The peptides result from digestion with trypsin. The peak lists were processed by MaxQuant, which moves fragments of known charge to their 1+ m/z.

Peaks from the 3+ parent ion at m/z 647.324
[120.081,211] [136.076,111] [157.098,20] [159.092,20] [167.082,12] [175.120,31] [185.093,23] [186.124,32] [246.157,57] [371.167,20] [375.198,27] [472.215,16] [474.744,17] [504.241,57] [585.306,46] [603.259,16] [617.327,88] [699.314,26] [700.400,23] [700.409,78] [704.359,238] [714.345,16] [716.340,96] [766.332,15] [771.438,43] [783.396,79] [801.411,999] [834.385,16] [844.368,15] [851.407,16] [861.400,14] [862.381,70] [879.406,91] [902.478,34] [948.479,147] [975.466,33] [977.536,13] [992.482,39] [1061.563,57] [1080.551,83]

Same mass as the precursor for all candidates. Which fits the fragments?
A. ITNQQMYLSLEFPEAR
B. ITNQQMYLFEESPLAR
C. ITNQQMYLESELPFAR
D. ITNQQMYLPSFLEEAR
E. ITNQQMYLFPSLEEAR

E. Series b and y, matched ions: 10 for A, 10 for B, 9 for C, 12 for D and 14 for E.

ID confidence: confident
Annotated peaks:
mz,ion
175.120,y1
246.157,y2
375.198,y3
504.241,y4
617.327,y5
704.359,y6
801.411,y7
948.479,y8
474.744,y8^2+
1061.563,y9
585.306,b5
716.340,b6
879.406,b7
992.482,b8
783.396,y7-H2O
699.314,b6-NH3
861.400,b7-H2O
862.381,b7-NH3
975.466,b8-NH3
851.407,a7
157.098,int PS-CO
167.082,int PS-H2O
185.093,int PS
371.167,int NQQ
472.215,int TNQQ
120.081,immonium F
136.076,immonium Y